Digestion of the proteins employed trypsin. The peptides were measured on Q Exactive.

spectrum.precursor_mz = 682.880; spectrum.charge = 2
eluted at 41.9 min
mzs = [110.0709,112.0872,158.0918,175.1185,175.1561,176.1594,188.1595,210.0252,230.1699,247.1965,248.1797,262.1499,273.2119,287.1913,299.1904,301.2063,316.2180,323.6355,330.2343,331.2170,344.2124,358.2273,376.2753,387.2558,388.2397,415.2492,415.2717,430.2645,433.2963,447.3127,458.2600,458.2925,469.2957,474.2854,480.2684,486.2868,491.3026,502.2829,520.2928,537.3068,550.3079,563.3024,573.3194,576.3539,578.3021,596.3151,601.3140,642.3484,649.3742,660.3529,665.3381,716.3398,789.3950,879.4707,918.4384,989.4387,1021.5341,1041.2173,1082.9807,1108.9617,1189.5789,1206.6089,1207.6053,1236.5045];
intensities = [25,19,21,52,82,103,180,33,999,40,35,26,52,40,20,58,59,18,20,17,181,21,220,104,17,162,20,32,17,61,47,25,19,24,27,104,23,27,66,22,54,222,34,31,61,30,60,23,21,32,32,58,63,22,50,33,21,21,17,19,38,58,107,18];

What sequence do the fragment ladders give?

The precursor m/z of 682.880 at charge 2+ translates to a neutral mass of 1363.745 Da.

y ladder, read from the C-terminal end, beginning with water plus a proton (19.018):
y1 376.2753: +357.2575 = K(+229.16)
y2 447.3127: +71.0374 = A
y3 576.3539: +129.0412 = E
y 879.4707: +303.1168 = a gap that fits M(+15.99) + R (order open)
y 1021.5341: +142.0634 = possibly A + A
Remainder from the last y ion to MH+: 343.22 = N with the terminal +229.16

b ladder, starting at 1.007 for a proton, read from the N-terminus:
b1 344.2124: +343.2051 = N with the terminal +229.16
b2 415.2492: +71.0368 = A
b3 486.2868: +71.0376 = A
b4 573.3194: +87.0326 = S
b5 660.3529: +87.0335 = S
b6 789.3950: +129.0421 = E
b7 918.4384: +129.0434 = E
Last b ion to MH+ minus water: 428.30 = a gap that fits A + K(+229.16) (order open)

The matched peptide reads [+229.1629]-NAASSEEAK[+229.1629] and has a calculated mass of 1363.735 Da.

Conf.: 90%
Fragment annotation:
intact tag: 230.1699
y1: 376.2753
b1: 344.2124
b2: 415.2492
b3: 486.2868
a2: 387.2558
b6: 789.3950
y2: 447.3127
a1: 316.2180
b7: 918.4384
b4: 573.3194
b5: 660.3529
y3: 576.3539
a3: 458.2925
y6: 879.4707
y8: 1021.5341
Probably mixed in: [+229.1629]-NAADDSADK[+229.1629] [z=2] - y2 491.3026, b4 601.3140, y4 649.3742, b5 716.3398, b8 989.4387